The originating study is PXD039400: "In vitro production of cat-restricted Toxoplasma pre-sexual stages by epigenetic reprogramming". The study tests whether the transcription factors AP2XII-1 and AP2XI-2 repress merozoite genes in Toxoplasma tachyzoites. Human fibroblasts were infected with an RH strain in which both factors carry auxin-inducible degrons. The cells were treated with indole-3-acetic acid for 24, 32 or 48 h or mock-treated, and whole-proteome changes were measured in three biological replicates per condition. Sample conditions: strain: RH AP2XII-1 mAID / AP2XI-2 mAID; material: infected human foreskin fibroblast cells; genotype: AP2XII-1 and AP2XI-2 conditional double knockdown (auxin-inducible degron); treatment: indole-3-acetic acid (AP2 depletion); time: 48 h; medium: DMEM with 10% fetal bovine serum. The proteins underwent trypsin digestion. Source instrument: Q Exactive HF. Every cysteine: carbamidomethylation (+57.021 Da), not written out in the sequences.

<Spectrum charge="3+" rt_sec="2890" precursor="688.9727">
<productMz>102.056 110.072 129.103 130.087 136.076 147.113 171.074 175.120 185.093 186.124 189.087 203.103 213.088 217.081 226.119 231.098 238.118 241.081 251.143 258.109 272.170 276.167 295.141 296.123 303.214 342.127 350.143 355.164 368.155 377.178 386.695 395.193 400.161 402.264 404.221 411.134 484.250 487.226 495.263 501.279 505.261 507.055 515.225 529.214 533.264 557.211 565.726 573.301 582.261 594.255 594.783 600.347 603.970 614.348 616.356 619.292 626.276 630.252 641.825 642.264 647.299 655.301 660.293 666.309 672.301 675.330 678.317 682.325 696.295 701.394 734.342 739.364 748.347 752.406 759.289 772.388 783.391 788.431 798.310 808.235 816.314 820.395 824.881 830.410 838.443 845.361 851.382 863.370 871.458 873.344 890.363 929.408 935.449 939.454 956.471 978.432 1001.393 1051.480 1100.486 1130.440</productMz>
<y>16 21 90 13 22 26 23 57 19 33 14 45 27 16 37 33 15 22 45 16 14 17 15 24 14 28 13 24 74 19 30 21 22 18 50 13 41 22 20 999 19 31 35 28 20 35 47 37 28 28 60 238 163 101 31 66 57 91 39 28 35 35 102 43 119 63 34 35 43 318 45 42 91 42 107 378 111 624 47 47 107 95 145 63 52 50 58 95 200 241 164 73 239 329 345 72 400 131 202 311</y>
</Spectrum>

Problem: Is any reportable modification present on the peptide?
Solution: Yes. Modification list: oxidation on M11.

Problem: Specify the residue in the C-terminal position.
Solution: That is arginine (R).

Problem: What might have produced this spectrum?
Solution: TEHFDEGGQEM(+15.99)STVPQTR (prob. 99%)

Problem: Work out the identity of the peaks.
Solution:
501.279 y4
788.431 y7
1001.393 b9
701.394 y6
1130.440 b10
873.344 b8
935.449 y8
600.347 y5
871.458 y8-CH4SO
816.314 b7
759.289 b6
630.252 b5
368.155 b3
175.120 y1
404.221 y3
565.726 b10++
798.310 b7-H2O
203.103 a2
251.143 y4++
484.250 y4-NH3
226.119 int(PQ)
515.225 b4
557.211 b10-NH3++
231.098 b2
213.088 b2-H2O
487.226 a4
400.161 int(HFD)
110.072 imm(H)
276.167 y2
258.109 int(QE)
102.056 imm(E)
189.087 int(ST)
350.143 b3-H2O

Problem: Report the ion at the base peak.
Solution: m/z 501.279 is assigned as y4, that is, the last 4 residues (PQTR), charge 1+.